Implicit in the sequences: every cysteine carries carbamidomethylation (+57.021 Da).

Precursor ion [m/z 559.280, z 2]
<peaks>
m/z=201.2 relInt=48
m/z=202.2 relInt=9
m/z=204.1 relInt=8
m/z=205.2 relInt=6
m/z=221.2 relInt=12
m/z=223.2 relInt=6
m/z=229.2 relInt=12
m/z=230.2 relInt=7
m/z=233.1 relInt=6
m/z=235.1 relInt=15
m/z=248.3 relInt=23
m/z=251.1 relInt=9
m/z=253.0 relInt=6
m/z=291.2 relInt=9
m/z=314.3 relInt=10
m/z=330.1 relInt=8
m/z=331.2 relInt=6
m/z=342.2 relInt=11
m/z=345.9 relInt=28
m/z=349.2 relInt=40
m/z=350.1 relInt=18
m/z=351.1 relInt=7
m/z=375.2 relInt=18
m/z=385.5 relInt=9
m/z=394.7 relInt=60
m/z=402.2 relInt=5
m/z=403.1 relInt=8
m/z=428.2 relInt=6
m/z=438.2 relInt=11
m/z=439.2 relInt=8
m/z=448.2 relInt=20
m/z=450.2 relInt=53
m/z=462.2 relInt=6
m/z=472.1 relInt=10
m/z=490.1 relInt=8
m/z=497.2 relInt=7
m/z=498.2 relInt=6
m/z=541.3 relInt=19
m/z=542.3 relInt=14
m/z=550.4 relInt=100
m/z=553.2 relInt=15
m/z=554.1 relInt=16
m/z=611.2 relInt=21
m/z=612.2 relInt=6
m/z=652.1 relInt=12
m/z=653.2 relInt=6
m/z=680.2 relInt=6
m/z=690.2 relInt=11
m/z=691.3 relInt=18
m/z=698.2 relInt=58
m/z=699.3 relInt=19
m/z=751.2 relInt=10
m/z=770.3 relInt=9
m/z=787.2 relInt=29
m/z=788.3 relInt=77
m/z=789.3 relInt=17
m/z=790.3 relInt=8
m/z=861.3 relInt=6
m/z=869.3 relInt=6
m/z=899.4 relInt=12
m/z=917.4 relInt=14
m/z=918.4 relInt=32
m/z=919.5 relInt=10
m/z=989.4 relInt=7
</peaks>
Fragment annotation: y2 248.3 | y3 349.2 | y4 448.2 | y5 611.2 | y6 698.2 | y7 861.3 | y8 918.4 | y9 989.4 | y6-H2O 680.2 | b4-H2O 402.2 | b4-NH3 403.1 | b5-NH3 490.1 | b6-H2O 652.1 | b7-H2O 751.2 | a3 229.2 | precursor-H2O(2+) 550.4 | y5 M+1 612.2 | y6 M+1 699.3 | y8 M+1 919.5
Sequence: QAGYSYVTTK
Chance of being right: 99%
Mods: none
Formula: C50H76N12O17
Calculated mass: 1116.5451 Da
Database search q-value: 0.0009
Source protein: Alkaline phosphatase 4 (phoA, P19406)
Precursor neutral mass: 1116.545 Da
Order not fixed by the main ion series: T9-K10

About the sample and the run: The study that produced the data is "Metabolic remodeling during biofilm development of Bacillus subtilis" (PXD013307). Origin (species): Bacillus subtilis subsp. subtilis NCIB 3610 = ATCC 6051 = DSM 10. Experimental condition: strain: NCIB 3610; material: pellicle biofilm cells; time: 28 h. Proteins were digested with trypsin. Precursor fragmentation: HCD. MS2 resolution: low (0.5 m/z tolerance).